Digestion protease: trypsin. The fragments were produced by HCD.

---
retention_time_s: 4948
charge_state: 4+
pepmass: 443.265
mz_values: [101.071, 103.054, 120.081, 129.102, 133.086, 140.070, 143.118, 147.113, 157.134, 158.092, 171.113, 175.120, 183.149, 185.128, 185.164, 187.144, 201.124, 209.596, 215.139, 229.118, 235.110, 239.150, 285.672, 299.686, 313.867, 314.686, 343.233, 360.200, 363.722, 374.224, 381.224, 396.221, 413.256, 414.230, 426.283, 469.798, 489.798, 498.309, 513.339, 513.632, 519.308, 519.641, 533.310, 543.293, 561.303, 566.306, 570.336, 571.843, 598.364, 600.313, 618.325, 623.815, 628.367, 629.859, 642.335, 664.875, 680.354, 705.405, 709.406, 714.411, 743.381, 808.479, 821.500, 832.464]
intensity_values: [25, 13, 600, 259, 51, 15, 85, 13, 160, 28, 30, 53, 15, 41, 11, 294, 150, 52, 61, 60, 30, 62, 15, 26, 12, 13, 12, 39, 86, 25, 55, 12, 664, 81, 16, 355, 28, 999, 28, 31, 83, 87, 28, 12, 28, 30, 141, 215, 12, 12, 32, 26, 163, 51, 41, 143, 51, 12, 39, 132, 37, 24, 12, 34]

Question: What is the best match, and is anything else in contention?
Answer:
1. TIKVADFGLVRPLGGAR: 99%

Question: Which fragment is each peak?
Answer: y10++ = 498.309; y8++ = 413.256; imm(F) = 120.081; y9++ = 469.798; a2 = 187.144; y11++ = 571.843; b6 = 628.367; y13++ = 664.875; y6 = 570.336; y14++ = 714.411; y15+++ 13C = 519.641; y7++ = 363.722; int(VA-CO) = 143.118; y15+++ = 519.308; b2 = 215.139; y1 = 175.120; y4 = 360.200; y7-NH3 = 709.406; b8 = 832.464; int(VA) = 171.113; y10-NH3++ = 489.798; y1-NH3 = 158.092; b5 = 513.339; y8-NH3 = 808.479; int(GLVR) = 426.283; y6++ = 285.672; b6++ = 314.686; b3 = 343.233; int(PLGGA) = 396.221; y14-H2O++ = 705.405

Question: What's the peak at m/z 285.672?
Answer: mz=285.672; ion=y6++; description=the last 6 residues (PLGGAR), charge 2+

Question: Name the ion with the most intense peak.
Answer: The signal at m/z 498.309 corresponds to y10++, namely the last 10 residues (GLVRPLGGAR), charge 2+.